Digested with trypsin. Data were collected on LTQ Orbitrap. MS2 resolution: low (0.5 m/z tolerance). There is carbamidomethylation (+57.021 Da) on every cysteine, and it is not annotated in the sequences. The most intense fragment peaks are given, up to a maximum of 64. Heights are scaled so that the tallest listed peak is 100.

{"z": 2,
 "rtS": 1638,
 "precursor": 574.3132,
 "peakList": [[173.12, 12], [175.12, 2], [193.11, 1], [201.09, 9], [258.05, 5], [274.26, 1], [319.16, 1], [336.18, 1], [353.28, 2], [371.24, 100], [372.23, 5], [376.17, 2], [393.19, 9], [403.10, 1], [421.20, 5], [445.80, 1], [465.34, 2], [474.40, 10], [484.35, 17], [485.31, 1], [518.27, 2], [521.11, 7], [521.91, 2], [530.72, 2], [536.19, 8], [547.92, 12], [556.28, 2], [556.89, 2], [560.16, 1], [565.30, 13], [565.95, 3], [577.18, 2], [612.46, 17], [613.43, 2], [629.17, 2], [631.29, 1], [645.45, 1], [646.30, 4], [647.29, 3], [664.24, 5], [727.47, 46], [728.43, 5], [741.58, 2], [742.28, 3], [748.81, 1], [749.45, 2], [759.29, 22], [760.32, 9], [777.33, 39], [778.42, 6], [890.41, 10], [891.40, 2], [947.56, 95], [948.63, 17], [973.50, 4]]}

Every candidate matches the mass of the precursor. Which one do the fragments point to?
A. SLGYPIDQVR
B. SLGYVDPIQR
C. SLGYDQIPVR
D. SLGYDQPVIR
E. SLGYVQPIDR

C, sequence SLGYDQIPVR. The b and y ions that match come to 14 for A, 11 for B, 18 for C, 15 for D and 12 for E.

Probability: 0.99
Explained peaks:
y(3) 371.24
y(8) 947.56
y(6) 727.47
b(7) 777.33
b(7)-H2O 759.29
y(4) 484.35
y(5) 612.46
y(8) 13C 948.63
parent-H2O++ 565.30
a(2) 173.12
y(7) 890.41
y(8)++ 474.40
b(2) 201.09
a(4) 393.19
b(5) 536.19
b(7) 13C 778.42
b(4) 421.20
b(6) 664.24
b(3) 258.05
y(6) 13C 728.43
y(3) 13C 372.23
b(9) 973.50
b(6)-H2O 646.30
y(5) 13C 613.43
y(1) 175.12
y(9)++ 530.72
b(5)-H2O 518.27
a(7) 749.45
y(7) 13C 891.40
y(4) 13C 485.31